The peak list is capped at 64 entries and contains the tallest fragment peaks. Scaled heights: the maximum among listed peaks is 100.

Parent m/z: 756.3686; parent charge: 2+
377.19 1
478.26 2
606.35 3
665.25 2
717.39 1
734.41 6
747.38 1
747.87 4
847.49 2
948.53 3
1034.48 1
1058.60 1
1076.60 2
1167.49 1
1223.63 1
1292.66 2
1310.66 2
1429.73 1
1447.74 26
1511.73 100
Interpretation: SNSM(+15.99)QTIQKTTTR
Confidence in the match: secure, 99%
Could also be: nothing close
Share of listed intensity explained: 81% | Bonds covered: 8 of 12 | Protein match: Keratin, type I cytoskeletal 18 (KRT18, P05783) | Location: 399-411 | Protein's organism: Homo sapiens | Order taken from the database: S1-N2, T10-R13
Fragment assignments: y4 at 478.26; y5 at 606.35; b6 at 665.25; y6 at 734.41; prec-H2O²⁺ at 747.38; prec-NH3²⁺ at 747.87; y7 at 847.49; y8 at 948.53; b9 at 1034.48; y9-H2O at 1058.60; y9 at 1076.60; y10 at 1223.63; y11-H2O at 1292.66; y11 at 1310.66; prec at 1511.73

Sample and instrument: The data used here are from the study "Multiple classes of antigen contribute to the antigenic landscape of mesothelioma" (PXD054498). Sample: Homo sapiens. Conditions of this sample: material: pleural effusion cells; clinical group: epithelioid malignant pleural mesothelioma; extract: HLA class I peptides (W6/32 immunoprecipitation). Digestion: none; peptides measured without protease treatment. Instrument for these spectra: Bruker Daltonics timsTOF series.